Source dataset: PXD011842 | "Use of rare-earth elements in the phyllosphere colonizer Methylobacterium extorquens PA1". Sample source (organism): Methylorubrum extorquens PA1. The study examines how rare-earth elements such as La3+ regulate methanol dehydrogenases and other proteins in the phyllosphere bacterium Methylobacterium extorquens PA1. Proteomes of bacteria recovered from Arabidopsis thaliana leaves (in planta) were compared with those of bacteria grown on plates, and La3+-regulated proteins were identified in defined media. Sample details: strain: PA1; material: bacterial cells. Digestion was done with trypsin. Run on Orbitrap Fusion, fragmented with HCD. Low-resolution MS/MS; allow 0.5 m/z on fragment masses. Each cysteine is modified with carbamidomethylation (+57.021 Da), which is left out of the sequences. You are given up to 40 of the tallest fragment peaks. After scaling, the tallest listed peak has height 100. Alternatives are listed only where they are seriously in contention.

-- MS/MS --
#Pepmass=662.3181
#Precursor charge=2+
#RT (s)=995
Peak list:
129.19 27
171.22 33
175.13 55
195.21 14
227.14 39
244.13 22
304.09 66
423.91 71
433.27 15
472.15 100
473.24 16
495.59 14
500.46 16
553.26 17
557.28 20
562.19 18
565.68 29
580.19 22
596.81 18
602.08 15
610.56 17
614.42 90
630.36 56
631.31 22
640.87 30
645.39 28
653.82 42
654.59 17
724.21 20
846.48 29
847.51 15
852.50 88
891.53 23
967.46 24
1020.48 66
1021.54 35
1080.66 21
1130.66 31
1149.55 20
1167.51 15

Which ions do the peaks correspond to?
175.13: y1+, 304.09: y2+, 433.27: y3+, 724.21: y5+, 852.50: y6+, 967.46: y7+, 1080.66: y8+, 244.13: b2+, 472.15: b4+, 891.53: b7+, 1020.48: b8+, 1149.55: b9+, 227.14: b2-NH3+, 473.24: b4+ isotope, 1021.54: b8+ isotope

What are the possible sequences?
- SRIDQYQEER | high

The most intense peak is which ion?
m/z 472.15 = b4+; the first 4 residues (SRID), charge 1+.

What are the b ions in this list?
b2, b4, b7, b8 and b9.

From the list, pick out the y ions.
y1, y2, y3, y5, y6, y7 and y8.